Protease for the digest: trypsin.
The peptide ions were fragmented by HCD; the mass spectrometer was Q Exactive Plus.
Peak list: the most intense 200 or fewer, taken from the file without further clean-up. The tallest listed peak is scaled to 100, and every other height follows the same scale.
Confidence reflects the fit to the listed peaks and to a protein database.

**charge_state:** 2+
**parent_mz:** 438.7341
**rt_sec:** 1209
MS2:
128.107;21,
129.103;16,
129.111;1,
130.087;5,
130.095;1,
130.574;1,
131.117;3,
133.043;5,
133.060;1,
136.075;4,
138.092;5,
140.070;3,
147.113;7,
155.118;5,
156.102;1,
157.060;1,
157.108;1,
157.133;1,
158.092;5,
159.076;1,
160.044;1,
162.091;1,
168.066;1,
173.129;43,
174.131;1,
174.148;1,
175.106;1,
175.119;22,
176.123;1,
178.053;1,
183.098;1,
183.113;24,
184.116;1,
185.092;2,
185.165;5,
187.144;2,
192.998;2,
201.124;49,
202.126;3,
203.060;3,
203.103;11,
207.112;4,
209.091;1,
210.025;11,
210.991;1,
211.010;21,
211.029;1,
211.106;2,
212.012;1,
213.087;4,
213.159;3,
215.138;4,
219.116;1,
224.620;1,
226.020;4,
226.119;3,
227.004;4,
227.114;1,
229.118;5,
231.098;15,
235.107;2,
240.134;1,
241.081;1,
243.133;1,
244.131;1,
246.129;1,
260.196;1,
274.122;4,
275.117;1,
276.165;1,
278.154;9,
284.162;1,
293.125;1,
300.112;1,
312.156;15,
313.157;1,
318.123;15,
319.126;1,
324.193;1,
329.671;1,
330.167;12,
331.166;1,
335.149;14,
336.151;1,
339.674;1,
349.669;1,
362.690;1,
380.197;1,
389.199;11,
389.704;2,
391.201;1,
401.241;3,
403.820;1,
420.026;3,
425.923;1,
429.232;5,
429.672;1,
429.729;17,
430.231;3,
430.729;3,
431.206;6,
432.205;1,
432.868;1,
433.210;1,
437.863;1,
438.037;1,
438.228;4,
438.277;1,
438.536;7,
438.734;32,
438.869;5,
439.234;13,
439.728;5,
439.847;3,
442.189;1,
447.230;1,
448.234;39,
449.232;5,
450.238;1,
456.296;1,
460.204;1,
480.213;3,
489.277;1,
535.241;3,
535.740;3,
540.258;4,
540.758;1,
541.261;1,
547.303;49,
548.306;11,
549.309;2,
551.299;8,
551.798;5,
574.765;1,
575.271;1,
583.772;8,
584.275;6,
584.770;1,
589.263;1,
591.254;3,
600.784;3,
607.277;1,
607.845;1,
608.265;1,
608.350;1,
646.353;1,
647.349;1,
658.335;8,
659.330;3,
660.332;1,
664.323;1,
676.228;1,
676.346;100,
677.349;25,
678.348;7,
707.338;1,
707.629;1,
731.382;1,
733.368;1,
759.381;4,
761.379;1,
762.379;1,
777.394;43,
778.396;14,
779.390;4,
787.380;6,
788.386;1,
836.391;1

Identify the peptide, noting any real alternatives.
VTEVLC(cam)R
Est. probability: 99%

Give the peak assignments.
m/z 676.35: y5
m/z 547.30: y4
m/z 201.12: b2
m/z 777.39: y6
m/z 173.13: a2
m/z 448.23: y3
m/z 438.73: prec^2+
m/z 677.35: y5 13C
m/z 183.11: b2-H2O
m/z 175.12: y1
m/z 429.73: prec-H2O^2+
m/z 231.10: int(TE)
m/z 312.16: b3-H2O
m/z 318.12: y2-NH3
m/z 335.15: y2
m/z 778.40: y6 13C
m/z 439.23: prec^2+ 13C
m/z 330.17: b3
m/z 389.20: y6^2+
m/z 203.10: int(TE-CO)
m/z 548.31: y4 13C
m/z 658.34: y5-H2O
m/z 678.35: y5 13C2
m/z 431.21: y3-NH3
m/z 229.12: int(EV)
m/z 429.23: b4
m/z 158.09: y1-NH3
m/z 185.17: int(VL-CO)
m/z 133.04: Imm-C(cam)
m/z 759.38: y6-H2O
m/z 213.09: int(TE-H2O)
m/z 274.12: int(LC(cam))
m/z 430.23: prec-H2O^2+ 13C
m/z 202.13: b2 13C
m/z 430.73: prec-H2O^2+ 13C2
m/z 213.16: int(VL)
m/z 401.24: a4
m/z 211.11: int(EV-H2O)
m/z 549.31: y4 13C2
m/z 389.70: y6^2+ 13C
m/z 184.12: b2-H2O 13C
m/z 313.16: b3-H2O 13C
m/z 174.13: a2 13C
m/z 380.20: y6-H2O^2+
m/z 329.67: y5-H2O^2+
m/z 432.21: y3-NH3 13C
m/z 336.15: y2 13C
m/z 157.11: y1-H2O
m/z 319.13: y2-NH3 13C
m/z 176.12: y1 13C
m/z 246.13: int(LC(cam)-CO)
m/z 433.21: y3-NH3 13C2